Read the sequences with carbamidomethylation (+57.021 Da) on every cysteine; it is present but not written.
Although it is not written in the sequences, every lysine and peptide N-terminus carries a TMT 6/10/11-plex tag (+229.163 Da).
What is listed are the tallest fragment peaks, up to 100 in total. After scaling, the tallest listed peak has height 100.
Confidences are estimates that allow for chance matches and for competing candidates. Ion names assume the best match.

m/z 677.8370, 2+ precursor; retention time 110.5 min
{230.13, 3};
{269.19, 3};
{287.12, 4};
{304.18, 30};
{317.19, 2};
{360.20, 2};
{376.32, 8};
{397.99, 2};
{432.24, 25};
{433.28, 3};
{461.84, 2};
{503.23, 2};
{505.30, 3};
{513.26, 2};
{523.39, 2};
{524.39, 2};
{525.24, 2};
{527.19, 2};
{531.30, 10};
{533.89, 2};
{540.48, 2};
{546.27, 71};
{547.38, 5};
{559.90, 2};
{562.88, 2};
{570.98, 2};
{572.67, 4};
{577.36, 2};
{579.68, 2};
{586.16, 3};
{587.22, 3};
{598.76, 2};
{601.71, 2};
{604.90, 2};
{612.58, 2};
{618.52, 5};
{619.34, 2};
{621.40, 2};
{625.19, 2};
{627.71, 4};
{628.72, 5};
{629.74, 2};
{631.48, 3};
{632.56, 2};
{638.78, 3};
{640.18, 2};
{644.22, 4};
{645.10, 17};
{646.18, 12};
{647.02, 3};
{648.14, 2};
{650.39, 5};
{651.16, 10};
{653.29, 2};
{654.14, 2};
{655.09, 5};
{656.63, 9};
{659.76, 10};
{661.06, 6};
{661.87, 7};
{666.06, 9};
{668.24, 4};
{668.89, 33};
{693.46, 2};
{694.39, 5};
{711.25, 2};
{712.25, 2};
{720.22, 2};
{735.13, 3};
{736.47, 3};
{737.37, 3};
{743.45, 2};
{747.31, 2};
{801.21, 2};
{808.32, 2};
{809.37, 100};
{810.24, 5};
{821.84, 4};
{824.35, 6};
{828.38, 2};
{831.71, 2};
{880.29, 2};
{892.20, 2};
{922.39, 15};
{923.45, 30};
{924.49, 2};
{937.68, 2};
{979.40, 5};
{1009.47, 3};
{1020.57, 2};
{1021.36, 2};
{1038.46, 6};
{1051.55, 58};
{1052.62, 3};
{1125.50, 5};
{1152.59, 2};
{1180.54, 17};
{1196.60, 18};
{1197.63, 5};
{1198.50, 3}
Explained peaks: 304.18 is y2+ +ER; 546.27 is y4+ +IE; 824.35 is y6+ +YD; 923.45 is y7+ +V; 1038.46 is y8+ +D; 432.24 is b2+ +SD; 531.30 is b3+ +V; 694.39 is b4+ +Y; 809.37 is b5+ +D; 922.39 is b6+ +I; 1051.55 is b7+ +E; 1180.54 is b8+ +E; 287.12 is y2-NH3+; 644.22 is y5-NH3+; 1021.36 is y8-NH3+; 668.89 is precursor-H2O++; 547.38 is y4+ isotope; 810.24 is b5+ isotope; 924.49 is y7+ isotope; 1052.62 is b7+ isotope
Suggested sequence: SDVYDIEER
Assignment confidence: 0.99
Share of listed intensity explained: 61% | Bond coverage: 8 of 8 | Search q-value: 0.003 | Species: Rattus norvegicus | Observed mass: 1353.659 Da | Order not fixed by the main ion series: none

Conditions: The origin of the sample is Rattus norvegicus. Experimental condition: strain: Han Wistar (RjHan:WI); time: 12 weeks on diet; diet: CDAA and CSAA animals mixed in one TMT plex. Proteins were digested with trypsin. Fragment spectra were generated by CID and measured on Orbitrap Fusion Lumos. Fragments were measured at unit resolution, so match them within 0.5 m/z.